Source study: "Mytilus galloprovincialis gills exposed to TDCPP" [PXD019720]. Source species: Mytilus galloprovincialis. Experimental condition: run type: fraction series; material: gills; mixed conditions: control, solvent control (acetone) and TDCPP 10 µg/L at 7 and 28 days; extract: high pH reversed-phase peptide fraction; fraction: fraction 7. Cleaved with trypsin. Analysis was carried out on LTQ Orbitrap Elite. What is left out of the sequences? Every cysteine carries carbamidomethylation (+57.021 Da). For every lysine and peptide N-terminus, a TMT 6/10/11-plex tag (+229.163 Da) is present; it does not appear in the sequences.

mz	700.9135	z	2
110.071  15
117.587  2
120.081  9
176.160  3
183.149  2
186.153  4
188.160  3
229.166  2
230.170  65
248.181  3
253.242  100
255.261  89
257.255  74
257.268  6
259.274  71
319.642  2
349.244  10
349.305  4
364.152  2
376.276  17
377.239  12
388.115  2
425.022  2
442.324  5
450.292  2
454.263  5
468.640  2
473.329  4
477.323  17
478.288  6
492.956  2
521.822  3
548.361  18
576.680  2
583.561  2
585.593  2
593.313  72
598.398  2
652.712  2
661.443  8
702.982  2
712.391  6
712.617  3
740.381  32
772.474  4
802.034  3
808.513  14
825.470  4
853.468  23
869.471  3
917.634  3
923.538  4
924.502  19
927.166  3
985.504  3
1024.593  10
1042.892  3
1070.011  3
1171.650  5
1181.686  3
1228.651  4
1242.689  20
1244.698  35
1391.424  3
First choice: FTDFLATK 99%
Molecular formula: C61[13C]8H107N11[15N]2O17
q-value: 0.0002
Protein match: L-dopachrome isomerase (MGAL_10B060188, A0A451FY67)
Residues the ladder does not order: none
Peak identities:
- 120.081: imm. F
- 230.170: whole tag
- 349.244: a1
- 364.152: int TDF
- 376.276: y1
- 377.239: b1
- 450.292: a2
- 477.323: y2
- 478.288: b2
- 548.361: y3
- 593.313: b3
- 661.443: y4
- 712.391: a4
- 740.381: b4
- 808.513: y5
- 825.470: a5
- 853.468: b5
- 923.538: y6
- 924.502: b6
- 1024.593: y7